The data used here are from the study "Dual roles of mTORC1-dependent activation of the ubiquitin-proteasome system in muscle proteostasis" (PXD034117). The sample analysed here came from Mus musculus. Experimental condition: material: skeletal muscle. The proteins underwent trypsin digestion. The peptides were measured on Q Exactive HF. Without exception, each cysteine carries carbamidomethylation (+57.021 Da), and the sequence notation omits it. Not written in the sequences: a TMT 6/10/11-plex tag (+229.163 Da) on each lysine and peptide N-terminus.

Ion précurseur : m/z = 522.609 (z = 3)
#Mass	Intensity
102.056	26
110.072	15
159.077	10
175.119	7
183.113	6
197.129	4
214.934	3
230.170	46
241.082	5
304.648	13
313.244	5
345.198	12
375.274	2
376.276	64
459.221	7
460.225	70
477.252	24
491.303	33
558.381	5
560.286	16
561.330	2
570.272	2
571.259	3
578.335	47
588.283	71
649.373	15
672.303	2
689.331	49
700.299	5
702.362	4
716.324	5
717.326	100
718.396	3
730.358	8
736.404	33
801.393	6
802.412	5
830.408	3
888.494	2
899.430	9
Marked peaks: 717.326 -> b4 | 588.283 -> b3 | 460.225 -> b2 | 376.276 -> y1 | 689.331 -> a4 | 578.335 -> y3 | 230.170 -> whole tag | 491.303 -> y2 | 736.404 -> y5 | 102.056 -> Imm-E | 560.286 -> a3 | 649.373 -> y4 | 345.198 -> b1 | 159.077 -> int. SA | 899.430 -> b6-H2O | 700.299 -> b4-NH3 | 802.412 -> a5 | 718.396 -> y5-H2O | 830.408 -> b5 | 571.259 -> b3-NH3 | 570.272 -> b3-H2O
Plausible peptides: {"DDQEISASDK": "firm"}
Mods: only the fixed ones | Molecular formula: C59[13C]8H110N14[15N]2O26 | Monoisotopic mass: 1564.7986 Da | Explained intensity: 83% | Bond coverage: 9 of 9 | From protein: Titin (Ttn, A2ASS6) | Residues: 5599-5608 | Residues the ladder does not order: none